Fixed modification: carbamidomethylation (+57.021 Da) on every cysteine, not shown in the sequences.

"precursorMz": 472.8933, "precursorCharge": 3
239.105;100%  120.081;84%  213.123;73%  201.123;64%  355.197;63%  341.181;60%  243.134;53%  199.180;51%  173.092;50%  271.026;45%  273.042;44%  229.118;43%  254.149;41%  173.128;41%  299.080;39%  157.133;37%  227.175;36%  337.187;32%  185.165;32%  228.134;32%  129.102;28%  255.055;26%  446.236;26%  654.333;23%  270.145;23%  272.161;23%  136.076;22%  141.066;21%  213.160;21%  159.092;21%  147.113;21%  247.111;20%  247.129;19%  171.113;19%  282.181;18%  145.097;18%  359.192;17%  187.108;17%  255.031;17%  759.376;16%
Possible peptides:
1) ADFGWSVHAPSSR (prob. 60%)
2) other (prob. 40%)
Observed mass: 1415.658 Da
Fragment annotation: 446.236 = y4 | 654.333 = y6 | 120.081 = immonium F | 159.092 = immonium W

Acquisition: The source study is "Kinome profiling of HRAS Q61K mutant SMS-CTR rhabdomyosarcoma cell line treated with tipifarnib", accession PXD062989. Organism(s): Homo sapiens. Experimental condition: strain: SMS-CTR; material: rhabdomyosarcoma cell line; genotype: HRAS Q61K mutant; extract: multiplexed kinase inhibitor bead enrichment. Protein digestion was performed with trypsin. Tandem mass spectra were obtained on Q Exactive HF by means of HCD fragmentation.